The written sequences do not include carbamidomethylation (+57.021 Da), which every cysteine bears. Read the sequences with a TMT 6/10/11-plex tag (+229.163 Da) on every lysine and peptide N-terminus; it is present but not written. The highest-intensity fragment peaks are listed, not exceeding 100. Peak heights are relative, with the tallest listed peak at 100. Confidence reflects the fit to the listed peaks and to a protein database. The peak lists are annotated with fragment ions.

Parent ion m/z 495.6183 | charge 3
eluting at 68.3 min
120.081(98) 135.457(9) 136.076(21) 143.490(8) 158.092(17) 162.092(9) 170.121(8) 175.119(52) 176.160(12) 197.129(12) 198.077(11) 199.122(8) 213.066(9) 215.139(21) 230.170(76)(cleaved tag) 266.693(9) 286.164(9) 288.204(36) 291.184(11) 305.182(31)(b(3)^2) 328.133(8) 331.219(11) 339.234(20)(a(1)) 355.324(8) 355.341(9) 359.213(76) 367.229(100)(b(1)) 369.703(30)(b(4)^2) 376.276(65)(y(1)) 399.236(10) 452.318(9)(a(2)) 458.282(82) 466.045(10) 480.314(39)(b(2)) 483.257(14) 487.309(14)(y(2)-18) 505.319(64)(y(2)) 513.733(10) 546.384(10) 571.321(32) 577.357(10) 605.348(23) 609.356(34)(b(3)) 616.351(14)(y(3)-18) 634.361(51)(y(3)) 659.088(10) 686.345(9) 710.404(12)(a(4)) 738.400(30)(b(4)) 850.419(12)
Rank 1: HLEELEEK
Match confidence: confident
Mods: only the fixed ones | Chemical formula: C60[13C]8H111N13[15N]2O21 | Precursor error: +2.9 ppm | Explained intensity: 46% | Bonds covered: 7 of 7 | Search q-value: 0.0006 | Taxon: Mus musculus

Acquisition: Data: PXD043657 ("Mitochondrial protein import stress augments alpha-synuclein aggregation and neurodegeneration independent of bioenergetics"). The sample is from Mus musculus. Conditions of this sample: material: spinal cord, Triton X-100 insoluble fraction; extract: 0.5% Triton X-100 insoluble fraction. Protein digestion was performed with trypsin. The instrument used was Orbitrap Fusion Lumos.